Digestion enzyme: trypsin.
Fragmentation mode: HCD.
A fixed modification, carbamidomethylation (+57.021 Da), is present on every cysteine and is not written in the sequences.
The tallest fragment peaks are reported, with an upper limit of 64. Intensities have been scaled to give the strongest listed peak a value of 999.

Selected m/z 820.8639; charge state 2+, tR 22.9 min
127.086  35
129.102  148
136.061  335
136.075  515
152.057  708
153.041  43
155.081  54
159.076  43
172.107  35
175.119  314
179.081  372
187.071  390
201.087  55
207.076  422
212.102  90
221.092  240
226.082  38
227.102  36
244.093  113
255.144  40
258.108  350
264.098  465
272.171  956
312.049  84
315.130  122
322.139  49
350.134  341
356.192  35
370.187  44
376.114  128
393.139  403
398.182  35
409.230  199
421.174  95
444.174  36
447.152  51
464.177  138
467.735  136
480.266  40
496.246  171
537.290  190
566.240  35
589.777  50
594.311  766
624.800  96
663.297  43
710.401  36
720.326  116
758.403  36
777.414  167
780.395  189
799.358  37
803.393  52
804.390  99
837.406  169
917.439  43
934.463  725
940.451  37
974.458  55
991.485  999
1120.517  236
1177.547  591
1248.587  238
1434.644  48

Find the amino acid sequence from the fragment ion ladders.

The precursor sits at m/z 820.8639 with charge 2+, so the neutral mass is 1639.713 Da.

Reading from the C-terminal end, the y series starts at water plus a proton (19.018):
y1 175.119: +156.101 = R
y2 272.171: +97.052 = P
y3 409.230: +137.059 = H
y4 480.266: +71.036 = A
y5 537.290: +57.024 = G
y6 594.311: +57.021 = G
y7 780.395: +186.084 = W
y8 837.406: +57.011 = G
y9 934.463: +97.057 = P
y10 991.485: +57.022 = G
y11 1120.517: +129.032 = E
y12 1177.547: +57.030 = G
y13 1248.587: +71.040 = A
y15 1434.644: +186.057 = a gap that may be A + D, or E + G (this step gives no order)
From: last y ion; to: whole peptide (MH+); difference: 206.08 = Y with the terminal +43.01

b ions, from the N-terminus, starting at a proton (1.007):
b1 207.076: +206.069 = Y with the terminal +43.01
b2 264.098: +57.022 = G
b3 393.139: +129.041 = E
b4 464.177: +71.038 = A

The matching peptide is [+43.0058]-YGEAGEGPGWGGAHPR; 1639.713 Da is its calculated mass.

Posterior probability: 99%
Matched peaks:
175.119 → y1+
272.171 → y2+
409.230 → y3+
480.266 → y4+
537.290 → y5+
594.311 → y6+
780.395 → y7+
837.406 → y8+
934.463 → y9+
467.735 → y9++
991.485 → y10+
496.246 → y10++
1120.517 → y11+
1177.547 → y12+
1248.587 → y13+
624.800 → y13++
1434.644 → y15+
207.076 → b1+
264.098 → b2+
393.139 → b3+
464.177 → b4+
255.144 → y2-NH3+
917.439 → y9-NH3+
974.458 → y10-NH3+
179.081 → a1+
127.086 → internal-GP-CO
155.081 → internal-GP
159.076 → internal-GE-CO
187.071 → internal-GE
201.087 → internal-EA
212.102 → internal-GPG
226.082 → internal-GEG-H2O
244.093 → internal-GEG
258.108 → internal-GEA
315.130 → internal-GEAG
398.182 → internal-GPGW
136.075 → Y immonium